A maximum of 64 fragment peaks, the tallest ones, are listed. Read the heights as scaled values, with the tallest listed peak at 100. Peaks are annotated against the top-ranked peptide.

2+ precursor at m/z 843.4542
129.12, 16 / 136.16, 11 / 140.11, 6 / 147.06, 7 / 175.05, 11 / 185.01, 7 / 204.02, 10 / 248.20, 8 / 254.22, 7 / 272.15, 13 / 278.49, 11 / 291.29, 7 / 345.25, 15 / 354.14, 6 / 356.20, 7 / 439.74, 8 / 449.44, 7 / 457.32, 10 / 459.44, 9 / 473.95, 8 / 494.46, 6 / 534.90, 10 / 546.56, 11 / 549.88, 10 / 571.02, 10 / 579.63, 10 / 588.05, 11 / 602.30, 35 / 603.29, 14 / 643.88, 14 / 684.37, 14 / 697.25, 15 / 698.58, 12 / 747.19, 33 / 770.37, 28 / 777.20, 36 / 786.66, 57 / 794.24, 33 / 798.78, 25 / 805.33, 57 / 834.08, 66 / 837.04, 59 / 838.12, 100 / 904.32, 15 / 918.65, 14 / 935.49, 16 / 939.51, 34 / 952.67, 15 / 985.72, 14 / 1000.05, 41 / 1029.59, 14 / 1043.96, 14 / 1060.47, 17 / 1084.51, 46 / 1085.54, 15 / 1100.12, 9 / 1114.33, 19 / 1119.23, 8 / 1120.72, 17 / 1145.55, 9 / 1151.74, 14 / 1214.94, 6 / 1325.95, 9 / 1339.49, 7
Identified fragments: 147.06 y1, 291.29 y3, 602.30 y6, 939.51 y9, 747.19 b6, 1084.51 b9, 698.58 b12^2, 770.37 b14^2, 129.12 y1-H2O, 354.14 b3-H2O, 834.08 precursor-H2O^2, 136.16 immonium Y, 603.29 y6+i, 1085.54 b9+i
Proposed sequence: SRKYPDSHLPTLGSK [0.90]
Mods: none | Molecular formula: C74H120N22O23 | Calculated monoisotopic mass: 1684.8897 Da | Error: +2.5 ppm | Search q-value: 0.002 | Observed mass: 1684.894 Da

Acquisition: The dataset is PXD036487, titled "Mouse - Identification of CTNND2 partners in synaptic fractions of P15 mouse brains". Sample species: Mus musculus. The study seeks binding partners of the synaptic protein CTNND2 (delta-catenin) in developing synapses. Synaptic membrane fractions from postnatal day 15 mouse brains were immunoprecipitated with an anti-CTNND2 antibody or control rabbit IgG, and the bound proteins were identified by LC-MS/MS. Conditions of this sample: strain: Swiss; material: brain synaptic membrane fraction; time: postnatal day 15. The protein sample was treated with trypsin for digestion. Precursors were fragmented using HCD; instrument: Orbitrap Fusion. Low-resolution MS/MS; allow 0.5 m/z on fragment masses.